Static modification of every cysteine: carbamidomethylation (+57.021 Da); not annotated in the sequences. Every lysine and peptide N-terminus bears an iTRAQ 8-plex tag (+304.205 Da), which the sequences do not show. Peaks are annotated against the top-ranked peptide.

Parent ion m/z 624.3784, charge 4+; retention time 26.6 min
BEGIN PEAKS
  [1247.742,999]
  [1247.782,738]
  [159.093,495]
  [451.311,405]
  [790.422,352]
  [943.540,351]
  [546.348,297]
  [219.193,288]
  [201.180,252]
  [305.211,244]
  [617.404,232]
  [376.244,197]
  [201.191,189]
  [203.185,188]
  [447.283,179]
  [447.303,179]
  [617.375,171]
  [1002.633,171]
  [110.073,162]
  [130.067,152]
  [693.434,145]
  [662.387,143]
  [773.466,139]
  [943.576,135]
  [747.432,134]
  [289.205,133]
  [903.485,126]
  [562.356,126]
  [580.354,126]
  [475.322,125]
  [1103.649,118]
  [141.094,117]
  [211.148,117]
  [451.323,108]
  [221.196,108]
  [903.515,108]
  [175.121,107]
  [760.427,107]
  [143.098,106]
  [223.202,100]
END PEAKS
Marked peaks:
451.311: y1
580.354: y2
693.434: y3
1002.633: y6
376.244: b1
447.283: b2
546.348: b3
617.375: b4
1247.742: p^2
159.093: imm(W)
305.211: intact tag
Top candidate: AAVAWEAGKPLVIEK, firm, 99%
Elemental formula: C95[13C]21H192N27[15N]3O29; Theoretical neutral mass: 2493.5087 Da; Mass error: -9.7 ppm; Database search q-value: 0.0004; Neutral mass: 2493.484 Da

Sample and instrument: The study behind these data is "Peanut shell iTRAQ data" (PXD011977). The sample originates from Arachis hypogaea. Sample details: run type: fraction series; material: shell; extract: high-pH reversed-phase peptide fraction; itraq channels: mixed treatment conditions. enzyme=trypsin. The instrument was TripleTOF 5600.